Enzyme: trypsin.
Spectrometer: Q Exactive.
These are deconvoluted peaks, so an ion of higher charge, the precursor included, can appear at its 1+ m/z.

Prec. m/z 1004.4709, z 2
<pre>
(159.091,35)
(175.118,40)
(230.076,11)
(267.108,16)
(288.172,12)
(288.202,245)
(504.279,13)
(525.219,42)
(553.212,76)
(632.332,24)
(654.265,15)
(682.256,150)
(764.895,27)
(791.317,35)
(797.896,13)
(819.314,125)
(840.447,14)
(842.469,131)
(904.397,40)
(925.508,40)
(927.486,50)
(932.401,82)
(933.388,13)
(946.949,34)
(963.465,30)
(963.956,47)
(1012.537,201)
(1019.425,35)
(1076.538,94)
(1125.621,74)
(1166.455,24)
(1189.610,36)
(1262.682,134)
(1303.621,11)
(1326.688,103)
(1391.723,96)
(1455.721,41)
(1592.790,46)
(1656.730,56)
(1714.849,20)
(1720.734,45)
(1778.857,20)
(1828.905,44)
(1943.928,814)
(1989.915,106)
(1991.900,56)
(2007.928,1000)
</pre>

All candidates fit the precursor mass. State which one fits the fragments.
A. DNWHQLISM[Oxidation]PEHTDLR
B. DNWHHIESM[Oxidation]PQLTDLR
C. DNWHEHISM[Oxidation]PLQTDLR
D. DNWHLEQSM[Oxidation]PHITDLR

Answer: C, DNWHEHISM[Oxidation]PLQTDLR. b and y ions matched to peaks: 10 for A, 15 for B, 20 for C and 10 for D.

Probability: 0.99
Fragment annotation: imm. W at 159.091, y1 at 175.118, b2 at 230.076, y2 at 288.202, y4 at 504.279, a4 at 525.219, b4 at 553.212, y5 at 632.332, a5 at 654.265, b5 at 682.256, a6 at 791.317, b6 at 819.314, y7 at 842.469, a7 at 904.397, y8-CH4SO at 925.508, b7 at 932.401, y15 2+ at 946.949, y9-CH4SO at 1012.537, b8 at 1019.425, y9 at 1076.538, y10-CH4SO at 1125.621, b9 at 1166.455, y10 at 1189.610, y11-CH4SO at 1262.682, y11 at 1326.688, y12-CH4SO at 1391.723, y12 at 1455.721, y13 at 1592.790, b14-CH4SO at 1656.730, y14-CH4SO at 1714.849, b14 at 1720.734, y14 at 1778.857, y15-CH4SO at 1828.905, prec at 2007.928